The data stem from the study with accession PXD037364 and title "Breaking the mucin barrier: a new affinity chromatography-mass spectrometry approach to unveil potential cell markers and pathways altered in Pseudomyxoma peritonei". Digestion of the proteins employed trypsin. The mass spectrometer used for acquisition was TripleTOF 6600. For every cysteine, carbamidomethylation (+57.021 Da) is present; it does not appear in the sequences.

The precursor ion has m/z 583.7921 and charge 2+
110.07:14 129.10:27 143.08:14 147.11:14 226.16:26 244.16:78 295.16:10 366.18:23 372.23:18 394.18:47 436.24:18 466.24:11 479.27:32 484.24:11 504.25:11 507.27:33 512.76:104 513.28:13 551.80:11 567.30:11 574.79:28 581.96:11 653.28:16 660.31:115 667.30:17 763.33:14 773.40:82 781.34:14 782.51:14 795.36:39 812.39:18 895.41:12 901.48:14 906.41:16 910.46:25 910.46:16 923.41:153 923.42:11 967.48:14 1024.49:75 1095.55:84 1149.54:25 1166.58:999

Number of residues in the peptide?
Number of residues: 11.

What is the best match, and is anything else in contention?
- AAGGHLCQQPK - 99%

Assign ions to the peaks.
110.07 -> imm(H); 129.10 -> y1-H2O; 143.08 -> b2; 147.11 -> y1; 226.16 -> y2-H2O; 244.16 -> y2; 372.23 -> y3; 394.18 -> b5; 484.24 -> y8^2; 504.25 -> y9-NH3^2; 507.27 -> b6; 512.76 -> y9^2; 574.79 -> precursor-H2O^2; 660.31 -> y5; 667.30 -> b7; 773.40 -> y6; 795.36 -> b8; 910.46 -> y7; 923.41 -> b9; 967.48 -> y8; 1024.49 -> y9; 1095.55 -> y10; 1166.58 -> precursor

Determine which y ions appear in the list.
y1, y2, y3, y5, y6, y7, y8, y9 and y10.

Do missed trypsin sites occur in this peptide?
No, none.